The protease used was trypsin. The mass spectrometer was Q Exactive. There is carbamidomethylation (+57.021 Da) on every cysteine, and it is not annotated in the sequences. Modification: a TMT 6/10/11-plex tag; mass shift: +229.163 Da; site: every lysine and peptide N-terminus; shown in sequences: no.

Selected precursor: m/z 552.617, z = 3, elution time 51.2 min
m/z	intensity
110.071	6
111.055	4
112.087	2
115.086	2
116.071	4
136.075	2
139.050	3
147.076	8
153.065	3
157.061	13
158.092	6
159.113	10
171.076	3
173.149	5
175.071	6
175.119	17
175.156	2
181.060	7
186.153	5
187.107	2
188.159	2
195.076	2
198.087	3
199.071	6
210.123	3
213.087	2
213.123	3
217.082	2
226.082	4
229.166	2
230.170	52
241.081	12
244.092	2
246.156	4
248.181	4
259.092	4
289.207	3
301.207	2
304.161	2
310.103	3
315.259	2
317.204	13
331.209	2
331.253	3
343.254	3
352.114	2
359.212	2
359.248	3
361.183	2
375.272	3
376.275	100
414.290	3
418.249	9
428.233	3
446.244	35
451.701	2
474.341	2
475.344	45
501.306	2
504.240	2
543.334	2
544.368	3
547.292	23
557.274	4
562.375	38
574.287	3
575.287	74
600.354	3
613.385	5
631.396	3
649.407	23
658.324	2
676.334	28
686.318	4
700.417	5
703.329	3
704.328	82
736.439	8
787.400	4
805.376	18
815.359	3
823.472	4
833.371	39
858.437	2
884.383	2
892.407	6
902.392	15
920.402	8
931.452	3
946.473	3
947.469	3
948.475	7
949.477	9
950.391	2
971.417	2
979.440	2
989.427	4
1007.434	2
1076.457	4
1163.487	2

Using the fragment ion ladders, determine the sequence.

For precursor m/z 552.617 and charge 3+: neutral mass 1654.829 Da.

y series, C-terminal residue first, counted from water plus a proton (19.018):
y1 376.275: +357.257 = K(+229.16)
y2 475.344: +99.069 = V
y3 562.375: +87.031 = S
y4 649.407: +87.032 = S
y5 736.439: +87.032 = S
y6 823.472: +87.033 = S
What is left from the last y ion to MH+: 832.36 = a gap, left open

In the b series, reading runs from the N-terminus and begins at a proton (1.007):
b1 317.204: +316.197 = S with the terminal +229.16
b2 446.244: +129.040 = E
b3 575.287: +129.043 = E
b4 704.328: +129.041 = E
b5 833.371: +129.043 = a gap consistent with E
b6 920.402: +87.031 = S
b7 1007.434: +87.032 = S

Result: SEEE<gap 129.043>SSSSVK, incomplete where a mass is shown.

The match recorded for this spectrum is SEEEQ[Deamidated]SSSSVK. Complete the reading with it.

Q[Deamidated] weighs 129.043, for the gap of 129.043.
Its calculated mass is 1654.830 Da, and the precursor gives 1654.829.

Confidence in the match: 99%
What each peak is: y1 = 376.275, b4 = 704.328, b3 = 575.287, intact tag = 230.170, y2 = 475.344, b5 = 833.371, y3 = 562.375, b2 = 446.244, a4 = 676.334, a3 = 547.292, y4 = 649.407, a5 = 805.376, b6-H2O = 902.392, internal-SS-H2O = 157.061, b1 = 317.204, internal-EE-H2O = 241.081, internal-SV-CO = 159.113, a2 = 418.249, y5 = 736.439, b6 = 920.402, internal-SS-CO = 147.076, internal-SS = 175.071, internal-Q[Deamidated]S-H2O = 199.071, a6 = 892.407, b7-H2O = 989.427, b3-H2O = 557.274, internal-EE = 259.092, y6 = 823.472, b4-H2O = 686.318, b8-H2O = 1076.457, y3-H2O = 544.368, a1 = 289.207, y4-H2O = 631.396, b5-H2O = 815.359, b2-H2O = 428.233, y1-NH3 = 359.248, b7 = 1007.434, a7 = 979.440, internal-SV = 187.107, b9-H2O = 1163.487, internal-Q[Deamidated]S = 217.082